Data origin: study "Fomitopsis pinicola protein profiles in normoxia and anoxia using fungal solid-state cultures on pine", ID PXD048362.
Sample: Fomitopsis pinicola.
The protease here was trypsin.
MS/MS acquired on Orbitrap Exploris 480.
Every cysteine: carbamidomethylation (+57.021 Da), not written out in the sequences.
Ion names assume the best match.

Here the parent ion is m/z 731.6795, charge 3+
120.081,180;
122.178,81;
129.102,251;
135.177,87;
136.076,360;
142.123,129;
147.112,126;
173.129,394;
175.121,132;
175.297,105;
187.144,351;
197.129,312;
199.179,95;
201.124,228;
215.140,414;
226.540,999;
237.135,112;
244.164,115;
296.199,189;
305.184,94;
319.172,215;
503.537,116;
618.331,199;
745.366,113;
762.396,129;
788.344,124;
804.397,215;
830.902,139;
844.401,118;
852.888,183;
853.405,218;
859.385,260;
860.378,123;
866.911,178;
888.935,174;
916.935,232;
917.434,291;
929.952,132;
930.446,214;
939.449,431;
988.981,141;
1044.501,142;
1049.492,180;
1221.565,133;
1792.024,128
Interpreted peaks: y1 +R = 175.121 | y3 +GS = 319.172 | y5 +WL = 618.331 | y7 +GE = 804.397 | y9 +MN = 1049.492 | y11 +AT = 1221.565 | b7 = 788.344 | b8 +A = 859.385
Match: DKTDAEQAIATMNGEWLGSR 0.90
Modified residues: none | Chemical formula: C91H145N27O34S | Precursor mass error: -0.1 ppm | Matched intensity: 16% | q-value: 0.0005 | Precursor neutral mass: 2192.017 Da